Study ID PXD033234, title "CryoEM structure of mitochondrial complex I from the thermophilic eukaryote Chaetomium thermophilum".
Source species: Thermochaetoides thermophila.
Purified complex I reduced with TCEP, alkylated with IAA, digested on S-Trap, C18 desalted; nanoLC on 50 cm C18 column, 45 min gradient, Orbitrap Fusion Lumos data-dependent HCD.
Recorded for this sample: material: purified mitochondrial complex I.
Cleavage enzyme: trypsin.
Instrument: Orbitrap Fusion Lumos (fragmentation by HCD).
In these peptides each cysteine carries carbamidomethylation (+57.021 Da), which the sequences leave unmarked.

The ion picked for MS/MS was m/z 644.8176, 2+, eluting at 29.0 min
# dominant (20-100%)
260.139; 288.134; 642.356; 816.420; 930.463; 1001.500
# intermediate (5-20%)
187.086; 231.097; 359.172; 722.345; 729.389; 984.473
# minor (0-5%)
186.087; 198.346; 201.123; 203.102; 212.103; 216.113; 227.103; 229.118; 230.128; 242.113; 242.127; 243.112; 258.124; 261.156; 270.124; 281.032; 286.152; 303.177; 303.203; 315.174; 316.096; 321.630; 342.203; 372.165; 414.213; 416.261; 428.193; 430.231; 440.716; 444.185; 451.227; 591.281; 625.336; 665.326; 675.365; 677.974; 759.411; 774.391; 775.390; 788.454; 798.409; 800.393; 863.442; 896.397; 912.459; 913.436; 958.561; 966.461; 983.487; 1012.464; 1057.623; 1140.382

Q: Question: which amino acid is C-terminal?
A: Arginine (R).

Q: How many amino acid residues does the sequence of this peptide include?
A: 11 amino acid residues.

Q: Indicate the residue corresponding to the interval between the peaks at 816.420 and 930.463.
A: gap=114.043; residue=asparagine (N); residue mass=114.043

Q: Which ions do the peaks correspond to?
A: y2 303.18; y3 416.26; y5 642.36; y6 729.39; y7 816.42; y8 930.46; y9 1001.50; b2 288.13; b3 359.17; y2-NH3 286.15; y5-NH3 625.34; y7-H2O 798.41; y8-H2O 912.46; y8-NH3 913.44; y9-H2O 983.49; y9-NH3 984.47; b2-H2O 270.12; a2 260.14; internal-AN 186.09; internal-PE 227.10; internal-WA-CO 230.13; internal-WA 258.12; internal-WAN 372.17

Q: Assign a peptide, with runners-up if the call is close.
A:
- TWANSSPEIQR (0.99)

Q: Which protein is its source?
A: Serine/threonine-protein kinase TOR (CTHT_0046380, G0S9M0, Chaetomium thermophilum), residues 1366 to 1376.